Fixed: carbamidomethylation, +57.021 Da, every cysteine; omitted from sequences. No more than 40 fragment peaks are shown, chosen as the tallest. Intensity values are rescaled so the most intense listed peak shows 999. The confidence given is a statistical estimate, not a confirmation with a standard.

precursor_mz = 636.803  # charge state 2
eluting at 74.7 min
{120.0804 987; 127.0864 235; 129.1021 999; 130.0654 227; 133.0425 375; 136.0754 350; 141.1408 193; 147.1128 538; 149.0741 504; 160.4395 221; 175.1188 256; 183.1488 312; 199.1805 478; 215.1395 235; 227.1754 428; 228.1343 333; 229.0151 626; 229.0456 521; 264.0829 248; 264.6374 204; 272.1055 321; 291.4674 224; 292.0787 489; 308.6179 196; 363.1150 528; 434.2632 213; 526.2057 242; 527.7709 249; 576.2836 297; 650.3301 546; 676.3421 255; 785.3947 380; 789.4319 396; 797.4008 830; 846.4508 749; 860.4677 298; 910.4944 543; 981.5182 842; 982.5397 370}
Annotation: y1 +K 147.11, y4 +LSS 434.26, y6 +TD 650.33, y7 +F 797.40, y8 +L 910.49, y9 +A 981.52, b2 +MC 292.08, b3 +A 363.12, y1-H2O 129.10, a2 264.08, F immonium 120.08, C(cam) immonium 133.04
Peptide candidates:
1. MCALFTDLSSK, 99%
Theoretical neutral mass: 1271.5890 Da
Matched intensity: 44%
Organism: Homo sapiens
Residues the ladder does not order: M1-C2, T6-D7, L8-S10

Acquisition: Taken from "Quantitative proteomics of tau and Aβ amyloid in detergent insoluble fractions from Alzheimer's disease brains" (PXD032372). Derived from Homo sapiens. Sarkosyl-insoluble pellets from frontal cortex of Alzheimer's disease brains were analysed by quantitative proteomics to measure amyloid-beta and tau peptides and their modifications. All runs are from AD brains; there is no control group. Recorded for this sample: material: frontal cortex; clinical group: Alzheimer's disease. Digestion: trypsin. MS instrument: Orbitrap Eclipse | fragmentation: HCD.